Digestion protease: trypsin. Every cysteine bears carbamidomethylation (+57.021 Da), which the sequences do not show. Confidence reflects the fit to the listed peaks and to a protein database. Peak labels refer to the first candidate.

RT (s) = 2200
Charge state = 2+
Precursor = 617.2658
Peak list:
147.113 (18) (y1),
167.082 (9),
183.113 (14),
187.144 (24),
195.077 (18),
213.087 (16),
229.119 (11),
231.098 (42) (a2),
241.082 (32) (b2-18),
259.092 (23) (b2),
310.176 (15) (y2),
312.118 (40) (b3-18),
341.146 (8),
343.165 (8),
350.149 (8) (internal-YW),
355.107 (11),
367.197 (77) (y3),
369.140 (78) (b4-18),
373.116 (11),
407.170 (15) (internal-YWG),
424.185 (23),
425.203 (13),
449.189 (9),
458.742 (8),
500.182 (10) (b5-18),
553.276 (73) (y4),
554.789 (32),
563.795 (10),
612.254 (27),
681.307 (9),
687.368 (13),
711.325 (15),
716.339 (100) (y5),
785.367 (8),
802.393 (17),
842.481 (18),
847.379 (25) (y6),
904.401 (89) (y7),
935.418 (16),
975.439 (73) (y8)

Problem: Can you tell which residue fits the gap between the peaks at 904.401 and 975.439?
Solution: They sit 71.038 apart, and that matches alanine (A) (residue mass 71.037).

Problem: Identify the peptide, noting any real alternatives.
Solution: EEAGMYWGYK - 0.99

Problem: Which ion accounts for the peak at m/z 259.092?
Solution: You are looking at b2 at m/z 259.092, which corresponds to the first 2 residues (EE), charge 1+.

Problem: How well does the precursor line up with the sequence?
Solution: The calculated value is m/z 617.2659, and the resulting error is -0.1 ppm.

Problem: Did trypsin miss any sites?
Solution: None present.

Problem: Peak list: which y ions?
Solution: y1, y2, y3, y4, y5, y6, y7 and y8.